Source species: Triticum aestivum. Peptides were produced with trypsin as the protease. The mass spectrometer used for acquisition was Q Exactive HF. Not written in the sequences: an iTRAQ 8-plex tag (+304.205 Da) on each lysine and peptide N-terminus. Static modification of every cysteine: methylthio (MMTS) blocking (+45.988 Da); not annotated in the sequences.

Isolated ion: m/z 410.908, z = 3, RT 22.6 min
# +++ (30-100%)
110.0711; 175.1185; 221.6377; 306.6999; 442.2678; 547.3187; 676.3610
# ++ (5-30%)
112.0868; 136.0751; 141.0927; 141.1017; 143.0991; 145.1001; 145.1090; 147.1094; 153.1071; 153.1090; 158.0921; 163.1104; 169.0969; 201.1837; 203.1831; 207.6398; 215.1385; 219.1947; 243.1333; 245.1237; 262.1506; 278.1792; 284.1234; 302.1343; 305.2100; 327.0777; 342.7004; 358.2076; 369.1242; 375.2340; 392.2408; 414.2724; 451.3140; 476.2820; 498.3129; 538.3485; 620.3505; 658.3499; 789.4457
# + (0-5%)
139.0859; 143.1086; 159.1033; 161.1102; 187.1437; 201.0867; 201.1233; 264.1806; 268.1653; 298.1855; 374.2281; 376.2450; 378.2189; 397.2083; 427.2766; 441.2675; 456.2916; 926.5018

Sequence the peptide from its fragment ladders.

The neutral mass calculated from the precursor m/z 410.908 and charge 3+ is 1229.702 Da.

The y ladder begins at 19.018 (water plus a proton) and is read from the C-terminus:
y1 175.1185: +156.1007 = R
y2 262.1506: +87.0321 = S
y3 375.2340: +113.0834 = L/I
y4 476.2820: +101.0480 = T
y5 547.3187: +71.0367 = A
y6 676.3610: +129.0423 = E
y7 789.4457: +113.0847 = L/I
Step from the final y ion to the whole peptide (MH+): 441.26 = H with the terminal +304.21

Matched to HIEATLSR, 1229.703 Da calc. Note that the steps do not separate L from I.

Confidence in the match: 0.99
Matched peaks:
110.0711: imm H
112.0868: imm R-NH3
158.0921: y1-NH3
175.1185: y1
187.1437: internal TL-CO
201.0867: internal EA
201.1233: internal LS
215.1385: internal TL
221.6377: b1++
243.1333: internal IE
245.1237: y2-NH3
262.1506: y2
278.1792: b2++
284.1234: internal EAT-H2O
302.1343: internal EAT
305.2100: intact tag
342.7004: b3++
358.2076: y3-NH3
375.2340: y3
378.2189: b4++
414.2724: a1
442.2678: b1
476.2820: y4
547.3187: y5
658.3499: y6-H2O
676.3610: y6
789.4457: y7